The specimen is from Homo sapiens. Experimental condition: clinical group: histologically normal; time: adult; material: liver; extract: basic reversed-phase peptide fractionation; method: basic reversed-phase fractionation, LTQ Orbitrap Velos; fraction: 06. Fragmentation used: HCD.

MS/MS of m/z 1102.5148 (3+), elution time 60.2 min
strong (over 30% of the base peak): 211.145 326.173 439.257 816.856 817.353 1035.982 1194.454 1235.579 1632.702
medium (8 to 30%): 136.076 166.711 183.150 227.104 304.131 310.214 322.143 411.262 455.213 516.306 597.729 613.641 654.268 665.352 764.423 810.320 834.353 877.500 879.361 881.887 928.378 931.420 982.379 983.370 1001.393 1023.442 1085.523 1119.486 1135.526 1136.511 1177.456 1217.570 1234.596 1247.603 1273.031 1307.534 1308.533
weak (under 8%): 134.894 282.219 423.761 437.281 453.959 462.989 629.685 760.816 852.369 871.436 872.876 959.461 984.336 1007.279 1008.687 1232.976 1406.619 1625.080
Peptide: YASIC(cam)QQN(deam)GLVPIVEPEVIPDGDHDLEHC(cam) 0.45; alternatively YASIC(cam)QQ(deam)NGLVPIVEPEVIPDGDHDLEHC(cam) 0.25; alternatively YASIC(cam)Q(deam)QNGLVPIVEPEVIPDGDHDLEHC(cam) 0.20
From protein: Fructose-bisphosphate aldolase B (ALDOB, P05062) | Location: 174-202 | Species: Homo sapiens | Observed mass: 3304.523 Da
Peak labels under the best match: 1194.454: y10 | 439.257: int. PIVE | 1035.982: y18^2+ | 817.353: y14^2+ iso1 | 1235.579: b11 | 326.173: int. VEP | 211.145: int. PI | 816.856: y14^2+ | 1632.702: y14 | 310.214: int. LVP | 1217.570: b11-18 | 1085.523: y19^2+ | 227.104: int. EP | 597.729: y10^2+ | 810.320: y6 | 183.150: int. PI-28 | 304.131: b3-18 | 665.352: int. PIVEPE | 982.379: y8 | 1136.511: b10 | 322.143: b3 | 834.353: b7-17 | 136.076: immonium Y | 654.268: y11^2+ | 1023.442: b9 | 455.213: int. VEPE | 1307.534: y11 | 1119.486: b10-17 | 1406.619: y12